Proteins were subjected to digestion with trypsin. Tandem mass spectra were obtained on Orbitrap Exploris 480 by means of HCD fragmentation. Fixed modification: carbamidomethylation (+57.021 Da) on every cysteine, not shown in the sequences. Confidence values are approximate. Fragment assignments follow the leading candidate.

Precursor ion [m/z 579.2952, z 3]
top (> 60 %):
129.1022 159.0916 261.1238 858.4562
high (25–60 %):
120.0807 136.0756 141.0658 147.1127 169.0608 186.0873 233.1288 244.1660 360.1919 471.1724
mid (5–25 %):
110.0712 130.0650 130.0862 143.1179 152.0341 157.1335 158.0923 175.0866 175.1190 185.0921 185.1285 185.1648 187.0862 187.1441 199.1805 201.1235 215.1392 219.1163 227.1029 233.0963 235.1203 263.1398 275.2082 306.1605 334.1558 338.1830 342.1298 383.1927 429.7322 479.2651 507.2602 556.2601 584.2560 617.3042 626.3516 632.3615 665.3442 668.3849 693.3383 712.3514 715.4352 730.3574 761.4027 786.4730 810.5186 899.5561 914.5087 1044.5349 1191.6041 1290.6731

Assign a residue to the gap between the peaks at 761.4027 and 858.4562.
Here the gap is 97.0535, a match for proline (P) with its residue mass of 97.0528.

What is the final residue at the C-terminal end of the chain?
Lysine, written K.

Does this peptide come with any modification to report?
No, none.

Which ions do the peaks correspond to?
120.0807  imm. F
129.1022  y(1)-H2O
130.0862  y(1)-NH3
136.0756  imm. Y
147.1127  y(1)
158.0923  a(2)
159.0916  imm. W
169.0608  b(2)-NH3
186.0873  b(2)
227.1029  PE internal
233.1288  PY-CO internal
261.1238  PY internal
263.1398  YV internal
275.2082  y(2)
306.1605  FW-CO internal
334.1558  FW internal
342.1298  PED internal
360.1919  PYV internal
429.7322  y(7)^2+
471.1724  PEDE internal
507.2602  PYVF internal
584.2560  PEDEI internal
632.3615  y(5)
693.3383  PYVFW internal
712.3514  PEDEIK internal
761.4027  y(6)
858.4562  y(7)
1044.5349  y(8)
1191.6041  y(9)
1290.6731  y(10)

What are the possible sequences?
ANPYVFWPEDEIKK
Posterior probability: 99%

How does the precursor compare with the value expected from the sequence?
m/z (calc) = 579.2945; error = +1.2 ppm.

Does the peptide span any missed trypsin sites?
1 missed: after K13.